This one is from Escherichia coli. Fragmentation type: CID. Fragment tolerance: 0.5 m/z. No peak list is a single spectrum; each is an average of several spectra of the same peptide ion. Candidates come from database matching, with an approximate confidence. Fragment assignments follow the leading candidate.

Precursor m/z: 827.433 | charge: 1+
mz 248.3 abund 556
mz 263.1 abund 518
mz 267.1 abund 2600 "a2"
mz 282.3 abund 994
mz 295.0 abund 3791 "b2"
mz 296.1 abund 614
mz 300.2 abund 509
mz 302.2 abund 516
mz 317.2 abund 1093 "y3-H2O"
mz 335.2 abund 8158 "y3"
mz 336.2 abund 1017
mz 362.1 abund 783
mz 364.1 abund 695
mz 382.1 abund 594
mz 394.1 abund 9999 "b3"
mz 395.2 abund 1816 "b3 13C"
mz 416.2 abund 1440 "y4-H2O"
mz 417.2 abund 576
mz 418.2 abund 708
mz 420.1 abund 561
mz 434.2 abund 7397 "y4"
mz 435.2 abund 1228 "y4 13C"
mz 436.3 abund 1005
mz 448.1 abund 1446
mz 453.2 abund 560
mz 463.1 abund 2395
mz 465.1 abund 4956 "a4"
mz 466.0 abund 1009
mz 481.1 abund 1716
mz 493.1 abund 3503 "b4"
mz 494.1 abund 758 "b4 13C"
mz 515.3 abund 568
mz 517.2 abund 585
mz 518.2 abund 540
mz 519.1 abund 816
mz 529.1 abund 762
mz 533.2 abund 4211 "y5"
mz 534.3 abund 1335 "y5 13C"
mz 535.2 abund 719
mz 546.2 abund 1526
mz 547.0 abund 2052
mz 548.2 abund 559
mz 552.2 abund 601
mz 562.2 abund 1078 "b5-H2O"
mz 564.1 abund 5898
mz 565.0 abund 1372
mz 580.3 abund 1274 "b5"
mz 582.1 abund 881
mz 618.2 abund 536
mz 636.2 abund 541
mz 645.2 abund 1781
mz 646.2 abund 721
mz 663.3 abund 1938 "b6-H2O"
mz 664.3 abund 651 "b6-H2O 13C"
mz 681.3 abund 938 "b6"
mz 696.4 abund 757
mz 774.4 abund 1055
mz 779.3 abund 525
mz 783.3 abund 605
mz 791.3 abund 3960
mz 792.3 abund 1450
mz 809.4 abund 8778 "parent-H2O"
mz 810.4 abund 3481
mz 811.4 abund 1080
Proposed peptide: MYVVSTK
Probability: 0.99
Also possible: none
Bond coverage: 5 of 6 | From protein: D-tagatose-1,6-bisphosphate aldolase subunit GatY (gatY, P0C8J6) | Protein's organism: Escherichia coli | Order not fixed by the main ion series: M1-Y2